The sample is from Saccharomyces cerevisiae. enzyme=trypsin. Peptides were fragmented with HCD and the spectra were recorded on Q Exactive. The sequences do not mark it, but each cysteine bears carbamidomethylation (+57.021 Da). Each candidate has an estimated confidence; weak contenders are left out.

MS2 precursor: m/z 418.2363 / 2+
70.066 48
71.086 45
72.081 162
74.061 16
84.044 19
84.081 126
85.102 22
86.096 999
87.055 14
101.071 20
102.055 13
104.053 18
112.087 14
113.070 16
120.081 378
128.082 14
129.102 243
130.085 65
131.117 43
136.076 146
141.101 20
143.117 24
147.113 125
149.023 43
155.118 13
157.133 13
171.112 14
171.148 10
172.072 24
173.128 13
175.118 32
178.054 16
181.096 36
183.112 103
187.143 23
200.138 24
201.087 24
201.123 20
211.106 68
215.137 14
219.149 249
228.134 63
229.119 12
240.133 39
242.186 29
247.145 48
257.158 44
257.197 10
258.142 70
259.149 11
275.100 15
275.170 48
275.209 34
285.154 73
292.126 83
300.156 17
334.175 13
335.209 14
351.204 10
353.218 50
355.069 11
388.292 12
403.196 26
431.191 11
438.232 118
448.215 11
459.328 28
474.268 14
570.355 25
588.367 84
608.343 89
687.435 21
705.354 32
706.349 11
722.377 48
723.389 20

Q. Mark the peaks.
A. {"147.113": "y1+", "275.170": "y2+", "438.232": "y3+", "608.343": "y5+", "722.377": "y6+", "228.134": "b2+", "285.154": "b3+", "129.102": "y1-H2O+", "130.085": "y1-NH3+", "258.142": "y2-NH3+", "705.354": "y6-NH3+", "211.106": "b2-NH3+", "200.138": "a2+", "257.158": "a3+", "143.117": "internal GI-CO", "171.112": "internal GI", "172.072": "internal NG", "292.126": "internal YQ", "334.175": "internal GIY", "448.215": "internal NGIY", "84.044": "imm Q-NH3", "84.081": "imm K-NH3", "86.096": "imm L/I", "87.055": "imm N", "101.071": "imm Q", "136.076": "imm Y"}

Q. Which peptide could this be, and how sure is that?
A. LNGIYQK (prob. 0.99)

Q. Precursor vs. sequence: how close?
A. Calculation gives m/z 418.2373, hence an error of -2.3 ppm.

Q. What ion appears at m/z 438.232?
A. What appears at m/z 438.232 is y3+, namely the last 3 residues (YQK), charge 1+.

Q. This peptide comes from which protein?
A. Glutathione reductase (GLR1, P41921), residues 119 to 125.

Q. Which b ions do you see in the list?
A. b2 and b3.